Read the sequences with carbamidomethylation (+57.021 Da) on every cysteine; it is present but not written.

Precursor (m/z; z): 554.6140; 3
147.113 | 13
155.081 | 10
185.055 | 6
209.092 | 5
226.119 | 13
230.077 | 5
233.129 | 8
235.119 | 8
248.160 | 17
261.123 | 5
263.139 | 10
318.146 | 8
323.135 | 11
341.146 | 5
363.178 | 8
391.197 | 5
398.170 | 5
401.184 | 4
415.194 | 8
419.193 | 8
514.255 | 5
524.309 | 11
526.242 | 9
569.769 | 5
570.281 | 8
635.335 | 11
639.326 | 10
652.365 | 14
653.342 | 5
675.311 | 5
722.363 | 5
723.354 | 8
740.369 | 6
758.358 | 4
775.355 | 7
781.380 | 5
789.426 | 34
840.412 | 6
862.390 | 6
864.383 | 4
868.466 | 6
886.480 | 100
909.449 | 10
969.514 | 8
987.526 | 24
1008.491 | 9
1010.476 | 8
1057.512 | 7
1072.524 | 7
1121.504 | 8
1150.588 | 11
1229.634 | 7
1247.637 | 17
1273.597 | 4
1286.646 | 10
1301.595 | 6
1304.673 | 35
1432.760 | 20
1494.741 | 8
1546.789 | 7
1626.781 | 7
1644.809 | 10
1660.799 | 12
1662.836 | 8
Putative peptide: DNKGPYTPHQYLTK [confident, 99%]
PTMs: none; Precursor error: -0.5 ppm; Intensity explained: 72%; Bond coverage: 13 of 13; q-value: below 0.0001; Measured neutral mass: 1660.820 Da
Explained peaks:
147.11 y1 +K
248.16 y2 +T
524.31 y4 +YL
652.37 y5 +Q
789.43 y6 +H
886.48 y7 +P
987.53 y8 +T
1150.59 y9 +Y
1247.64 y10 +P
1304.67 y11 +G
1432.76 y12 +K
1546.79 y13 +N
230.08 b2 +DN
415.19 b4 +KG
675.31 b6 +PY
1010.48 b9 +TPH
569.77 b10++ +Q
1301.60 b11 +Y
758.36 b13++ +LT
635.34 y5-NH3
868.47 y7-H2O
969.51 y8-H2O
1229.63 y10-H2O
1286.65 y11-H2O
341.15 b3-NH3
398.17 b4-NH3
1121.50 b10-NH3
1273.60 a11
155.08 int GP
233.13 int PY-CO
235.12 int PH
261.12 int PY
318.15 int GPY
363.18 int PHQ
419.19 int GPYT
526.24 int PHQY
639.33 int PHQYL
740.37 int PHQYLT

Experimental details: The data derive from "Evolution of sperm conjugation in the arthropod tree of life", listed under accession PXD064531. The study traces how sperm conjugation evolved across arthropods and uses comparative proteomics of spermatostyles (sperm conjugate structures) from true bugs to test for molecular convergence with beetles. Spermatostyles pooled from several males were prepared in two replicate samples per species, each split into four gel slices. Conditions of this sample: organism: Cuerna striata; material: spermatostyles (pooled from several males); extract: SDS-PAGE gel slice, in-gel tryptic digest; fraction: gel slice 2. Proteolysis: trypsin. Data acquired on Orbitrap Fusion Lumos.